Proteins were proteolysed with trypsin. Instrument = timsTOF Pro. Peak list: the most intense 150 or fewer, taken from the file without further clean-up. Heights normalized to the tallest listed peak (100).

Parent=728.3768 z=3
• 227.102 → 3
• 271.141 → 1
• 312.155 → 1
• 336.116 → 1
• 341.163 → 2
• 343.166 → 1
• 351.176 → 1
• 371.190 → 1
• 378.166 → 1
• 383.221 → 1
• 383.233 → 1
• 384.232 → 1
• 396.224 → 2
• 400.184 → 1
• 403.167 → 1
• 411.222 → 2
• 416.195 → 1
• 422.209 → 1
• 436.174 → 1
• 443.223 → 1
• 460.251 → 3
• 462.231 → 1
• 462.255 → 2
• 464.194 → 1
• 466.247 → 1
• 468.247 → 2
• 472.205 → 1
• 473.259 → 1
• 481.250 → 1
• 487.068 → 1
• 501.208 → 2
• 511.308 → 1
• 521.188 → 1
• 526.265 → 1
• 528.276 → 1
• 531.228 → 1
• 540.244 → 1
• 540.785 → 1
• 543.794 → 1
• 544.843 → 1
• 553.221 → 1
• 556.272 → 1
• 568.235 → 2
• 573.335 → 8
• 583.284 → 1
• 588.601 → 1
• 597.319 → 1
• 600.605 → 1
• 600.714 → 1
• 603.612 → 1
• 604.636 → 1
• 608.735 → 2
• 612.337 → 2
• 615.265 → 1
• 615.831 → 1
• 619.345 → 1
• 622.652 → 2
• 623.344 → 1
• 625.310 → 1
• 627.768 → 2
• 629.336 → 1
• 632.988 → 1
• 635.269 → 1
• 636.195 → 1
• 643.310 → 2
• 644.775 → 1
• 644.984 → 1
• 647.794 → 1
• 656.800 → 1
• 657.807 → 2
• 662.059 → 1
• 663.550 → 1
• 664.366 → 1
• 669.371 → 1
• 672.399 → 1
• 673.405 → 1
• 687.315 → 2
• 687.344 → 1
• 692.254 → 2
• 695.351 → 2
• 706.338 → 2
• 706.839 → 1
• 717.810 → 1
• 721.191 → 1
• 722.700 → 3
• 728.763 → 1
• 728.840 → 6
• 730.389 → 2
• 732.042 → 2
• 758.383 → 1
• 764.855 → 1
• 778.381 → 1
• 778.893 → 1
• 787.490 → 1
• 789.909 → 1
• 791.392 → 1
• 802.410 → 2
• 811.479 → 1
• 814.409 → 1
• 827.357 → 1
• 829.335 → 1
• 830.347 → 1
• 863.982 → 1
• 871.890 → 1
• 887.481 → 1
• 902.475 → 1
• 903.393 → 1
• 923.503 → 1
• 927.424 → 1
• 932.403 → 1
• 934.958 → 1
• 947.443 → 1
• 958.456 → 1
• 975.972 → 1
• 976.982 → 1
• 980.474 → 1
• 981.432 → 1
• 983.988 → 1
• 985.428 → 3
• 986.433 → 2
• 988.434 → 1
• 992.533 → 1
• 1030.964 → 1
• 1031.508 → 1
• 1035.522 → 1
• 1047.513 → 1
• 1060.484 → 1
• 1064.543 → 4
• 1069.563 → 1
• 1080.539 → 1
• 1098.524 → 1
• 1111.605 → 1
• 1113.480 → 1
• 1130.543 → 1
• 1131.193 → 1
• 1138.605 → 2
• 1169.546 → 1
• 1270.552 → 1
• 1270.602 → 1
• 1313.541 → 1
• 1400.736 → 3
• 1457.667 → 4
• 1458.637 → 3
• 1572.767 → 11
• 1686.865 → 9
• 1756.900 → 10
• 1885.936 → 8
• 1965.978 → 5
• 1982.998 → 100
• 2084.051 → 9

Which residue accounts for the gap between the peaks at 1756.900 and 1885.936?
The difference is 129.036, which corresponds to glutamate (E), residue mass 129.043.

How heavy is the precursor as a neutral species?
The calculation (m/z − 1.00728) × 3 returns 2182.109 Da.

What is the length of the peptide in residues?
Residues: 21.

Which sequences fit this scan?
VTPEAIGDYVAGSNHVLPTSR (high)

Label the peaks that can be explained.
460.251 (y4), 573.335 (y5), 672.399 (y6), 923.503 (y8), 462.255 (y8(2+)), 1138.605 (y11), 619.345 (y12(2+)), 1400.736 (y13), 758.383 (y14(2+)), 1572.767 (y15), 1756.900 (y17), 1885.936 (y18), 1982.998 (y19), 2084.051 (y20), 695.351 (y20(3+)), 443.223 (y4-NH3), 396.224 (y7-H2O(2+)), 992.533 (y9-H2O), 778.381 (y15-NH3(2+)), 934.958 (y18-NH3(2+)), 1965.978 (y19-NH3), 722.700 (p-NH3(3+)), 227.102 (int(PE)), 351.176 (int(NHV)), 371.190 (int(EAIG)), 378.166 (int(DYV)), 411.222 (int(PEAI)), 468.247 (int(PEAIG))
Further peaks fit a co-eluting peptide: WTALGVDYEMSGK, 2+, precursor 728.84. Ions: 422.209 (y4), 829.335 (y7), 985.428 (y9), 1169.546 (y11), 1270.602 (y12)